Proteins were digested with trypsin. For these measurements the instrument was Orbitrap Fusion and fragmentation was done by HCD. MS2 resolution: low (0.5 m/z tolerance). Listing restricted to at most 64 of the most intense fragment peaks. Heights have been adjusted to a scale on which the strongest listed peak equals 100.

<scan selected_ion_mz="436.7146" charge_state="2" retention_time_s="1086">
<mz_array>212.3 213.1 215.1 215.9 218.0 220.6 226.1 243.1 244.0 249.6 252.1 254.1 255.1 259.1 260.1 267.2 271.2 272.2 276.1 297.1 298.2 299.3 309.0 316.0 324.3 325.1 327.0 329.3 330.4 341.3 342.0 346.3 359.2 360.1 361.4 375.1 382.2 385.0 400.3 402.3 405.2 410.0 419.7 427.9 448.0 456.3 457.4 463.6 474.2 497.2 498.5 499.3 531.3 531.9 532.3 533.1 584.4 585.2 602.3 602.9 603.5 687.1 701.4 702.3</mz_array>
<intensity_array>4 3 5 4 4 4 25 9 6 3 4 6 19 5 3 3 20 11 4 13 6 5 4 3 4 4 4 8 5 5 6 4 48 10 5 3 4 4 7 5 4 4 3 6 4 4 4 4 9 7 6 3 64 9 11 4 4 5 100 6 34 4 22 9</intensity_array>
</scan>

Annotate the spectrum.
y6 at 602.3; y5 at 531.3; y3 at 359.2; y7 at 701.4; b3 at 271.2; y2-NH3 at 255.1; y2 at 272.2; y3+i at 360.1; a3 at 243.1; y7+i at 702.3; y4 at 474.2; b6-NH3 at 497.2; b4-NH3 at 325.1; b5-NH3 at 382.2

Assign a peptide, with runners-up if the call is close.
GNVAGDSPR
Confidence: 0.99
Competing matches: nothing close

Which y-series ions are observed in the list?
y2, y3, y4, y5, y6 and y7.

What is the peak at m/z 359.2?
m/z: 359.2 | Ion: y3 | Description: the last 3 residues (SPR), charge 1+

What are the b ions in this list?
b3.

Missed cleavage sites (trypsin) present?
Count: 0.